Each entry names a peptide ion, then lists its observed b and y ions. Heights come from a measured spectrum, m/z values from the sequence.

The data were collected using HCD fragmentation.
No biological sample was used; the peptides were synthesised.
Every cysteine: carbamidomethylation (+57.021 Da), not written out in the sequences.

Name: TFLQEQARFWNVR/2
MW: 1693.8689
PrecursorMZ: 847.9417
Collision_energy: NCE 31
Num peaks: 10
175.119 100 y1
249.123 88 b2
274.187 12 y2
362.207 25 b3
388.230 19 y3
538.791 56 y8(2+)
574.310 25 y4
721.378 25 y5
723.884 25 y11(2+)
1520.765 38 b12

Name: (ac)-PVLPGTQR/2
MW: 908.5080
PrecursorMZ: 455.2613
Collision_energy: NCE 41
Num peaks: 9
175.119 43 y1
239.139 50 b2
279.653 12 y5(2+)
303.178 5 y2
404.225 2 y3
461.247 14 y4
558.299 100 y5
671.383 13 y6
770.452 8 y7

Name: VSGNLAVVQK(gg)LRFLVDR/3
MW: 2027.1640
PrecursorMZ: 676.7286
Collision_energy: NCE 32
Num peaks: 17
175.119 13 y1
187.108 10 b2
244.129 1 b3
358.172 6 b4
471.256 4 b5
542.293 4 b6
580.849 3 y8(2+)
641.362 1 b7
644.878 10 y9(2+)
649.367 2 y5
694.412 35 y10(2+)
743.946 53 y11(2+)
779.465 100 y12(2+)
836.007 26 y13(2+)
893.028 9 y14(2+)
921.539 37 y15(2+)
965.055 43 y16(2+)